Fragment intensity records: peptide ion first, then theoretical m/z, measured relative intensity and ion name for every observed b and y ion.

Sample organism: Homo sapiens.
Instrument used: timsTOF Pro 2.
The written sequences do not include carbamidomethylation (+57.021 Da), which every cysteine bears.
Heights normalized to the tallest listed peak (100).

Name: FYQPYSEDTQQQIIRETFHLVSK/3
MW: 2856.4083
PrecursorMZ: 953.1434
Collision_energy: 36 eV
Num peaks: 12
311.139 55 b2
439.198 48 b3
536.250 32 b4
699.314 27 b5
786.346 57 b6
914.507 57 y15^2
960.515 80 y8
1036.542 75 y17^2
1080.058 60 y18^2
1210.116 100 y20^2
1259.521 39 b10
1274.146 49 y21^2

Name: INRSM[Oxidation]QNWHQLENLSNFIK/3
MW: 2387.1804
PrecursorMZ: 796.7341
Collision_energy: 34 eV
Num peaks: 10
592.275 90 b9^2
656.304 64 b10^2
721.424 50 y6
777.368 74 b12^2
834.389 100 b13^2
860.404 56 b7
964.510 65 y8
991.469 19 b16^2
1077.594 42 y9
1205.652 76 y10

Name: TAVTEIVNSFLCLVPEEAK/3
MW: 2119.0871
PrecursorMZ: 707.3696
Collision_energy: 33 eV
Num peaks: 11
502.251 75 b5
573.288 47 y5
672.356 50 y6
714.403 8 b7
785.440 47 y7
809.929 47 y14^2
828.446 100 b8
1058.555 38 y9
1205.623 34 y10
1292.656 25 y11
1335.661 42 b12

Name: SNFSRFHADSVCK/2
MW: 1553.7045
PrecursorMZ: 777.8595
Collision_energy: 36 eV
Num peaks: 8
493.244 100 y4
679.308 66 y6
816.367 25 y7
876.411 40 b7
947.448 29 b8
963.435 70 y8
1062.475 57 b9
1248.576 34 b11

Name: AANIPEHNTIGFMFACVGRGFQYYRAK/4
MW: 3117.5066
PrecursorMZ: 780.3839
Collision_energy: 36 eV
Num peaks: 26
257.124 59 b3
370.208 41 b4
537.314 27 y4
559.783 80 b11^2
594.817 33 y9^2
623.328 20 y10^2
633.317 34 b12^2
672.862 39 y11^2
698.838 4 b13^2
700.378 56 y5
752.878 100 y12^2
772.372 33 b14^2
788.396 55 y13^2
828.436 26 y6
847.406 4 b8
861.930 75 y14^2
927.451 54 y15^2
948.453 33 b9
1000.985 32 y16^2
1029.495 45 y17^2
1061.537 27 b10
1118.559 21 b11
1265.627 44 b12
1344.717 43 y11
1375.160 14 y23^2
1396.668 33 b13

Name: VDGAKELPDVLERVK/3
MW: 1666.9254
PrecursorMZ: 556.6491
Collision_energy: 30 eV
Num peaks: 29
246.181 39 y2
272.124 30 b3
300.653 71 b6^2
322.708 9 y5^2
372.242 47 y6^2
402.282 33 y3
463.235 53 b9^2
471.256 29 b5
478.282 32 y8^2
512.769 33 b10^2
531.325 100 y4
599.346 48 y10^2
600.299 30 b6
644.409 92 y5
663.393 59 y11^2
698.912 42 y12^2
711.883 41 b13^2
713.383 92 b7
727.422 100 y13^2
743.477 49 y6
761.417 32 b14^2
784.936 87 y14^2
810.436 25 b8
858.504 64 y7
925.463 61 b9
955.557 89 y8
1024.531 22 b10
1068.641 39 y9
1197.684 33 y10

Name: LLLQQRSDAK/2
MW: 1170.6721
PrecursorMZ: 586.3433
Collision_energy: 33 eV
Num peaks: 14
218.150 96 y2
227.175 63 b2
333.177 77 y3
420.209 51 y4
468.318 60 b4
576.310 86 y5
596.377 56 b5
704.369 100 y6
752.478 38 b6
832.427 45 y7
945.511 84 y8
954.537 99 b8
1025.574 76 b9
1058.595 37 y9

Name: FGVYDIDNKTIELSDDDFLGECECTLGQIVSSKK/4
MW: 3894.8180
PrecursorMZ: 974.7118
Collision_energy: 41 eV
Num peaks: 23
304.166 100 b3
362.240 57 y3
548.340 56 y5
577.280 76 b10^2
582.256 43 b5
610.837 72 y11^2
633.822 59 b11^2
675.358 58 y12^2
754.885 21 b13^2
798.401 33 b14^2
810.367 45 b7
904.948 55 y16^2
959.588 6 y9
978.482 30 y17^2
1035.995 53 y18^2
1044.476 28 b18^2
1093.509 56 y19^2
1153.552 63 b10
1194.538 87 y21^2
1220.667 33 y11
1251.080 40 y22^2
1266.636 5 b11
1315.602 31 y23^2

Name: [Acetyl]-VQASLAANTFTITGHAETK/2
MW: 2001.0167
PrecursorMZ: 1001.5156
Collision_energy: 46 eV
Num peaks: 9
377.203 43 y3
541.298 68 b5
642.321 45 y6
743.368 61 y7
856.452 100 y8
957.500 74 y9
1205.616 55 y11
1319.659 42 y12
1390.696 68 y13

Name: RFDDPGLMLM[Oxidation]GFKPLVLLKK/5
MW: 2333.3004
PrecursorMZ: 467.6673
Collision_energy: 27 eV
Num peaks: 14
275.208 59 y2
388.292 35 y3
405.794 57 y7^2
419.204 50 b3
534.231 100 b4
571.887 51 y10^2
600.444 60 y5
645.404 45 y11^2
688.305 57 b6
701.946 36 y12^2
801.389 29 b7
810.581 5 y7
938.676 47 y8
1045.514 34 b9